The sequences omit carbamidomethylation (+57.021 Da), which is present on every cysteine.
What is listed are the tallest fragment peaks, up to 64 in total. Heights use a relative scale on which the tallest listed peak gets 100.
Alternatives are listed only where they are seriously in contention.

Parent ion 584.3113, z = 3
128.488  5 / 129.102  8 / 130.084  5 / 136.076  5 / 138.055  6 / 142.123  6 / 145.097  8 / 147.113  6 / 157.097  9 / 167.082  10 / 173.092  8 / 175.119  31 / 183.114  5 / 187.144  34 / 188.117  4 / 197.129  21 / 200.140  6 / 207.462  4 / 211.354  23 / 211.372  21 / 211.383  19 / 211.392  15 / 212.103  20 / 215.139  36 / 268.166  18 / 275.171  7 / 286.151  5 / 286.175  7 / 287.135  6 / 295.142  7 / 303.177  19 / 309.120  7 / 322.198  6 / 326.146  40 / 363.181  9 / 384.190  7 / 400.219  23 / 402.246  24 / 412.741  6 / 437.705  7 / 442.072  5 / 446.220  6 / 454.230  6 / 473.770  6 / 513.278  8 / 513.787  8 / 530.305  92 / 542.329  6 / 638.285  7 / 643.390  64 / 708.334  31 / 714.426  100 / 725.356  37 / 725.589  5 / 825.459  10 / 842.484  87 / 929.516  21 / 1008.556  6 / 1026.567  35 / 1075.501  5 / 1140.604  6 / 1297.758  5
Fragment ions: int TA-CO 145.097 | int TA 173.092 | y1+ 175.119 | a2+ 187.144 | b2-H2O+ 197.129 | int NP 212.103 | b2+ 215.139 | b3-H2O+ 268.166 | y2-NH3+ 286.151 | b3+ 286.175 | int TAN 287.135 | y2+ 303.177 | y5++ 322.198 | int NPN 326.146 | int TANP 384.190 | b4+ 400.219 | y3+ 402.246 | y4-NH3+ 513.278 | y9++ 513.787 | y4+ 530.305 | int PNNPSQ 638.285 | y5+ 643.390 | b7-NH3+ 708.334 | y6+ 714.426 | b7+ 725.356 | y7-NH3+ 825.459 | y7+ 842.484 | y8+ 929.516 | y9-H2O+ 1008.556 | y9+ 1026.567 | y10+ 1140.604
Best candidate: ITANPNNPSQAIQVQR 0.99
PTMs: none | Elemental formula: C73H123N25O25 | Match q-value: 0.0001 | Protein's organism: Synechocystis sp.

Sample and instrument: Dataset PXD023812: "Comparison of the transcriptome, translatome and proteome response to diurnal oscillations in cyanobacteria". Taxonomy: Synechocystis sp. PCC 6803 substr. GT-I. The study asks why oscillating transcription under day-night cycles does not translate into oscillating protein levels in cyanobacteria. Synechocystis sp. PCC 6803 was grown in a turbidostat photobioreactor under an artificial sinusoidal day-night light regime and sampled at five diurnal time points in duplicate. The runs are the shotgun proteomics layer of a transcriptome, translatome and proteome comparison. The sample: strain: PCC 6803 substrain GT-I; material: cells; medium: BG-11; setting: turbidostat photobioreactor, artificial day-night light regime, 7% CO2. Digest: trypsin. MS2 spectra: HCD, acquired on Q Exactive HF.